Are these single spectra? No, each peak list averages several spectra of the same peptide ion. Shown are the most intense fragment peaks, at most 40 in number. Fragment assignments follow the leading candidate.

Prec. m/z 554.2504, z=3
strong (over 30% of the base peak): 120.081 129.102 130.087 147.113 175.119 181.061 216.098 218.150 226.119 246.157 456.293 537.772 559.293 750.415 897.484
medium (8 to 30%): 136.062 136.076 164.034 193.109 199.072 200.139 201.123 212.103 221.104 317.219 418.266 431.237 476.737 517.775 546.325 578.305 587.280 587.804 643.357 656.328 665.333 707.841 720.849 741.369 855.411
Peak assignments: 147.113 (y1 +K) | 218.150 (y2 +A) | 317.219 (y3 +V) | 418.266 (y4 +T) | 546.325 (y5 +Q) | 750.415 (y7 +GF) | 897.484 (y8 +F) | 517.775 (y9²⁺ +H) | 216.098 (b2 +SQ) | 129.102 (y1-H2O) | 130.087 (y1-NH3) | 200.139 (y2-H2O) | 201.123 (y2-NH3) | 559.293 (y10-H3PO4²⁺) | 199.072 (b2-NH3) | 120.081 (immonium F)
Candidate: SQETT[Phospho]HFGFQTVAK (prob. 65%); SQET[Phospho]THFGFQTVAK (prob. 35%)
The peaks do not settle the modification site.
Protein: Ubiquinone/menaquinone biosynthesis C-methyltransferase UbiE (ubiE, P0A887) | Species: Escherichia coli

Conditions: Organism: Escherichia coli. Fragmentation type: HCD.